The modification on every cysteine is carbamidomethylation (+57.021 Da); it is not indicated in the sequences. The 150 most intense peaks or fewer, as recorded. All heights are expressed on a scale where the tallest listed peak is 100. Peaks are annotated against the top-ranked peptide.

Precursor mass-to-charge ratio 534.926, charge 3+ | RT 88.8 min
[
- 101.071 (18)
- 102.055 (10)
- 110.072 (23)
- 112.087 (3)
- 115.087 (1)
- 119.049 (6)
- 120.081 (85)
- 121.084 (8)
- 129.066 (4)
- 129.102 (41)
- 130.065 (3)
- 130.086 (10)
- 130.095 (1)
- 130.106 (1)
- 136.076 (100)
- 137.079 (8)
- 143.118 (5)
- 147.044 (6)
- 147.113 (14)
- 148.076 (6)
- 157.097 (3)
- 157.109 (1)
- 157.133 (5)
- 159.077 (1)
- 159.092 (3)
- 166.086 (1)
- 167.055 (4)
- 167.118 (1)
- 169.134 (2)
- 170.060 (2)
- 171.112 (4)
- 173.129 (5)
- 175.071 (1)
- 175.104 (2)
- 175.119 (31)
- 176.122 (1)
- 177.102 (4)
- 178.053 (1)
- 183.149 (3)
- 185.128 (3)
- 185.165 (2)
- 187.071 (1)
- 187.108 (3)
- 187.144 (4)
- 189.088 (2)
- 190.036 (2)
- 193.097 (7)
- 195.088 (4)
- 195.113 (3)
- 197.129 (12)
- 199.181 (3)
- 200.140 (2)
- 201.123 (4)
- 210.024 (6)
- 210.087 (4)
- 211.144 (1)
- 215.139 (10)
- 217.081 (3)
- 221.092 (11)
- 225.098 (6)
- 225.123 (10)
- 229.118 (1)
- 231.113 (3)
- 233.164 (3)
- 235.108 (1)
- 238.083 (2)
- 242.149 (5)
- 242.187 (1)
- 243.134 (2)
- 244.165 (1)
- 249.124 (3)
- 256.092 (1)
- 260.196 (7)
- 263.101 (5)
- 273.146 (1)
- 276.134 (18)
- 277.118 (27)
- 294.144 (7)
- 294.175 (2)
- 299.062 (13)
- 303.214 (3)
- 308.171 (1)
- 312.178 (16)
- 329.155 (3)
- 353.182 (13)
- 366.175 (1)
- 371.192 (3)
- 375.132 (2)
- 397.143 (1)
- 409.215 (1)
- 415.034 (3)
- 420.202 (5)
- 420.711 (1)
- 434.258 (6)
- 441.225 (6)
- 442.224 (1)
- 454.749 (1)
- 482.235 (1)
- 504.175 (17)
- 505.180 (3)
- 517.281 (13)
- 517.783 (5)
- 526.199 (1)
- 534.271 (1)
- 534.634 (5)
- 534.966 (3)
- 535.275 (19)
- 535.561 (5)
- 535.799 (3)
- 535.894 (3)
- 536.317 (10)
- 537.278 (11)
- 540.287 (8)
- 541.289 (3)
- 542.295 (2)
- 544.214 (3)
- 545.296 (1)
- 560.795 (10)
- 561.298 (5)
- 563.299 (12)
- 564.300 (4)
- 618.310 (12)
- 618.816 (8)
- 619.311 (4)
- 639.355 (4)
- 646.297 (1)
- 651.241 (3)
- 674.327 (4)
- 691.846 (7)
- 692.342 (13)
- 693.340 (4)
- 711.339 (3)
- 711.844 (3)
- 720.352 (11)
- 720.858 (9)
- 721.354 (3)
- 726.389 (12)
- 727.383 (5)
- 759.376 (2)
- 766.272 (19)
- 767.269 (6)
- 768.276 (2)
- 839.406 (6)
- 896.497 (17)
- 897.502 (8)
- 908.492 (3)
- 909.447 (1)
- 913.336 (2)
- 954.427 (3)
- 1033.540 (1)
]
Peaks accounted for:
imm(Y) 136.076
imm(F) 120.081
y1 175.119
imm(H) 110.072
y8 896.497
y2 312.178
y9++ 517.281
y11++ 618.310
y6 726.389
y13++ 720.352
b2 221.092
imm(E) 102.055
y10++ 560.795
y13++ 13C 720.858
y4 540.287
y8 13C 897.502
imm(F) 13C 121.084
y11++ 13C 618.816
imm(Y) 13C 137.079
a2 193.097
y12++ 691.846
internal SH 225.098
y3 441.225
y10++ 13C 561.298
internal FN[Deamidated] 263.101
internal GL-CO 143.118
internal LS-CO 173.129
y9++ 13C 517.783
internal LS 201.123
y5 639.355
internal GL 171.112
internal HG 195.088
y13++ 13C2 721.354
imm(R-NH3) 112.087
y4 13C 541.289
internal SV 187.108
y4 13C2 542.295
internal VE 229.118
y3 13C 442.224
internal FN[Deamidated]-CO 235.108
y1 13C 176.122
y1-H2O 157.109
internal HGL 308.171
internal N[Deamidated]SHG 397.143
internal VEH 366.175
b12++ 646.297
Interpretation: YGFN[Deamidated]SHGLSVVEHR (99%)
Mods: deamidation on N4 | Formula: C71H103N21O22 | Theoretical neutral mass: 1601.7587 Da | Share of listed intensity explained: 48% | Protein: Dihydroorotate dehydrogenase (quinone), mitochondrial (DHODH, Q02127)

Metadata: Species: Homo sapiens. Sample conditions: strain: primary erythroid progenitor (CFU-E) cells; material: whole cell lysate; clinical group: healthy donor; treatment: unstimulated, growth factor deprived; method: label-free LC-MS/MS, Q Exactive. The sample was digested using trypsin. MS/MS fragmentation: HCD.